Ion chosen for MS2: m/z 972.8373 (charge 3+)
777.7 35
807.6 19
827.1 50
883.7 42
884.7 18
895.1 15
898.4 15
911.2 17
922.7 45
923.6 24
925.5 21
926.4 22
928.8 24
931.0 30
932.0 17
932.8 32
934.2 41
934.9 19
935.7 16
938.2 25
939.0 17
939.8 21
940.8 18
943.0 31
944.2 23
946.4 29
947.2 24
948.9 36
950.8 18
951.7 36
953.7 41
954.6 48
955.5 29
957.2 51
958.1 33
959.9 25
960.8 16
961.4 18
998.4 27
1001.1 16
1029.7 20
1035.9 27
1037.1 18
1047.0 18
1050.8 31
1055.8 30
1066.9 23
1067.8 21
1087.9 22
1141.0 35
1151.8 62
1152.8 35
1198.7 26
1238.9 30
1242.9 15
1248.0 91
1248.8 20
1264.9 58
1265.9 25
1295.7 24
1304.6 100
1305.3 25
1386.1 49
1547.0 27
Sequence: SGAGIFHLAVIGEDGEVLTQDGLDVIYK (confidence 0.99)
Mods: none
Chemical formula: C131H206N32O43
Intensity explained: 49%
Cleavages seen: 12 of 27
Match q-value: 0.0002
Precursor neutral mass: 2915.490 Da
Order taken from the database: S1-V10, G12-E16, G22-L23, D24-V25
Labelled peaks:
777.7,b16++
807.6,y7+
827.1,b17++
883.7,b18++
922.7,y8+
923.6,y8+ isotope
926.4,y17++
934.2,b19++
935.7,b10-H2O+
953.7,b10+
998.4,b20++
1050.8,y9+
1055.8,b21++
1066.9,b11+
1141.0,b23++
1151.8,y10+
1152.8,y10+ isotope
1238.9,b25-H2O++
1248.0,b25++
1264.9,y11+
1265.9,y11+ isotope
1304.6,b26++
1386.1,b27++

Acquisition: Sample organism: Selaginella moellendorffii. The sample: run type: fraction series; material: green tissue; extract: native protein extract, size exclusion chromatography; fraction: SEC fraction 23. Enzymatic digestion was performed using trypsin. Acquisition was done on Orbitrap Fusion Lumos. Expect fragment mass errors of up to 0.5 m/z.